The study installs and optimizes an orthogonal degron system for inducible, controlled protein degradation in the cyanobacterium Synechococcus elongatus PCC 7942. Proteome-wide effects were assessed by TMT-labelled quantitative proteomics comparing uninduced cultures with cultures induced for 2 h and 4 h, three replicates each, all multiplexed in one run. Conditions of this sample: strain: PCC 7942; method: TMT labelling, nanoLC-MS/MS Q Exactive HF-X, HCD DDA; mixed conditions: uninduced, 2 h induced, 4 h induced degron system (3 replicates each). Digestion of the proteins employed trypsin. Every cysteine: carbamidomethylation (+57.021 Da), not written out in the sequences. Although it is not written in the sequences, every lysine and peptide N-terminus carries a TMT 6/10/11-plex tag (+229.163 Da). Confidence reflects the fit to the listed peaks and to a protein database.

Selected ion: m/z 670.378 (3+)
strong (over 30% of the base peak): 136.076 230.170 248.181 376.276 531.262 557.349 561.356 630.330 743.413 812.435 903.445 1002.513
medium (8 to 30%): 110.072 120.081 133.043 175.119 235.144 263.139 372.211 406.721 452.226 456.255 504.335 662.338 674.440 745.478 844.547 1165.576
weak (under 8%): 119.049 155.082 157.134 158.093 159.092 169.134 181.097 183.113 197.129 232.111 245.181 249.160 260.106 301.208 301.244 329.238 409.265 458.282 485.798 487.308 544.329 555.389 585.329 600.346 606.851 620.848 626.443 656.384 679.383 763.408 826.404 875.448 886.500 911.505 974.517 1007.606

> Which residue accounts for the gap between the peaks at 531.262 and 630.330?
A residue mass of 99.068, that of valine (V), matches the observed gap of 99.068.

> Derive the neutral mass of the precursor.
2008.112 Da, i.e. (m/z − 1.00728) × 3.

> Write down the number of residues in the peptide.
Length: 14 residues.

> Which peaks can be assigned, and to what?
133.043 imm. C(cam)
136.076 imm. Y
230.170 intact tag
232.111 int(CV-CO)
235.144 int(VY-CO)
260.106 int(CV)
263.139 int(VY)
376.276 y1
487.308 y2-NH3
504.335 y2
531.262 b3
544.329 y3-NH3
561.356 y3
630.330 b4
674.440 y4
743.413 b5
745.478 y5
844.547 y6
875.448 a6
903.445 b6
974.517 a7
1002.513 b7
1007.606 y7
1165.576 b8

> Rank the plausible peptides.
{"GEDVICVYVAIGQK": "confident, 99%"}

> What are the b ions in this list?
b3, b4, b5, b6, b7 and b8.